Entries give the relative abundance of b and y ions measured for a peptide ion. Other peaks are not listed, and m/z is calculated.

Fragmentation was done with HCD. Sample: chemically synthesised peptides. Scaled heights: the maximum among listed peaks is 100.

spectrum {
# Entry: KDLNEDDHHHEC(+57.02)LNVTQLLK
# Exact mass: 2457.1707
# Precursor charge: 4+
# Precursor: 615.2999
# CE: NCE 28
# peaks
147.113(33) y1
244.129(5) b2
260.197(17) y2
301.697(4) y5(2+)
351.231(4) y6(2+)
373.281(7) y3
484.209(4) b8(2+)
501.340(13) y4
510.872(43) b12(3+)
543.616(6) y13(3+)
548.567(5) b13(3+)
581.958(16) y14(3+)
586.581(76) b14(3+)
602.387(100) y5
619.604(14) b15(3+)
621.268(13) b10(2+)
685.790(7) b11(2+)
695.973(5) b17(3+)
701.456(46) y6
715.326(17) b6
733.668(6) b18(3+)
739.024(17) y18(3+)
746.390(17) y12(2+)
765.805(34) b12(2+)
777.366(37) y19(3+)
815.499(45) y7
822.347(20) b13(2+)
830.353(22) b7
879.368(54) b14(2+)
928.583(5) y8
928.903(7) b15(2+)
979.427(5) b16(2+)
1043.456(6) b17(2+)
1051.490(5) y17(2+)
}

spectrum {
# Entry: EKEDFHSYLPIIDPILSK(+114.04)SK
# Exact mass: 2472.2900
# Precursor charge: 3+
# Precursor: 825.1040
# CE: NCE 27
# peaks
147.113(11) y1
234.145(5) y2
258.145(4) b2
443.771(69) y7(2+)
476.283(5) y3
501.285(14) y8(2+)
563.315(27) y4
575.264(27) b9(2+)
623.791(28) b10(2+)
662.895(45) y11(2+)
676.399(36) y5
680.333(39) b11(2+)
719.437(4) y12(2+)
736.875(19) b12(2+)
794.388(97) b13(2+)
842.914(5) b14(2+)
886.536(100) y7
1001.563(68) y8
1036.437(6) b8
1114.647(36) y9
1149.521(51) b9
1227.731(6) y10
1324.783(21) y11
1359.658(19) b11
1472.742(10) b12
1587.769(9) b13
}

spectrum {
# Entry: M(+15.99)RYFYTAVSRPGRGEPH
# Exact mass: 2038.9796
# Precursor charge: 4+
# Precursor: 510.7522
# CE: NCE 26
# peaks
156.077(18) y1
253.130(35) y2
421.890(18) y12(3+)
439.697(6) b6(2+)
476.244(6) y13(3+)
496.755(12) y9(2+)
546.289(29) y10(2+)
581.807(53) y11(2+)
596.626(100) b15(3+)
614.276(29) b4
628.977(24) b16(3+)
632.331(65) y12(2+)
713.863(12) y13(2+)
777.339(12) b5
}

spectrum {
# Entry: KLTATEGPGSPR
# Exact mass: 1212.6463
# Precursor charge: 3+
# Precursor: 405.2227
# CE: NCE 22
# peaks
242.186(2) b2
257.143(100) y5(2+)
272.172(9) y2
285.653(42) y6(2+)
322.684(4) b6(2+)
343.234(3) b3
351.195(5) b7(2+)
359.204(9) y3
414.271(8) b4
416.225(44) y4
513.278(45) y5
515.319(13) b5
570.299(25) y6
644.361(14) b6
699.342(3) y7
701.383(24) b7
}

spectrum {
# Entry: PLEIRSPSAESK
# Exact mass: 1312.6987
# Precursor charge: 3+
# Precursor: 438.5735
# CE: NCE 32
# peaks
147.113(49) y1
211.144(24) b2
234.145(84) y2
305.190(4) b5(2+)
309.658(3) y6(2+)
340.187(10) b3
348.706(4) b6(2+)
363.187(5) y3
431.225(3) y8(2+)
434.225(5) y4
440.748(6) b8(2+)
453.271(3) b4
476.267(4) b9(2+)
487.767(36) y9(2+)
521.257(6) y5
540.788(5) b10(2+)
552.288(74) y10(2+)
608.830(100) y11(2+)
618.309(8) y6
696.404(3) b6
705.341(7) y7
861.442(3) y8
880.489(4) b8
951.526(8) b9
974.527(4) y9
1080.568(3) b10
1103.569(2) y10
}

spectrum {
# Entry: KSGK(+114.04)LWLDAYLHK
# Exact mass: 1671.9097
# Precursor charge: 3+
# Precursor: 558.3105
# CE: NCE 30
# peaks
147.113(16) y1
216.134(3) b2
284.172(29) y2
314.692(5) b5(2+)
316.182(7) y5(2+)
373.695(5) y6(2+)
397.256(13) y3
407.732(17) b6(2+)
430.237(10) y7(2+)
464.274(12) b7(2+)
515.294(12) b4
521.788(3) b8(2+)
523.277(5) y8(2+)
557.306(6) b9(2+)
560.319(23) y4
628.378(33) b5
631.356(33) y5
700.888(5) y10(2+)
746.383(100) y6
763.909(4) b12(2+)
772.915(8) y12(2+)
814.457(31) b6
859.467(51) y7
927.541(4) b7
1045.547(12) y8
1158.631(4) y9
}

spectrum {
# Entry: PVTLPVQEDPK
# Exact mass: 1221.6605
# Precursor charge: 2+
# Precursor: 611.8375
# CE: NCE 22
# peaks
197.128(45) b2
244.166(63) y2
298.176(32) b3
406.711(5) y7(2+)
411.260(34) b4
812.415(100) y7
925.499(16) y8
979.509(42) b9
1026.547(79) y9
1125.615(5) y10
}

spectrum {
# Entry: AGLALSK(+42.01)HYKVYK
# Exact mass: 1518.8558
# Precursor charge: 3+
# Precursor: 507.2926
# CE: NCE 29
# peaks
129.066(5) b2
147.113(14) y1
242.150(18) b3
310.176(10) y2
313.187(7) b4
409.245(2) y3
419.235(2) y6(2+)
504.287(8) y7(2+)
537.340(2) y4
547.803(33) y8(2+)
604.345(56) y9(2+)
639.864(100) y10(2+)
696.406(20) y11(2+)
700.403(3) y5
724.917(41) y12(2+)
837.462(7) y6
1094.599(5) y8
}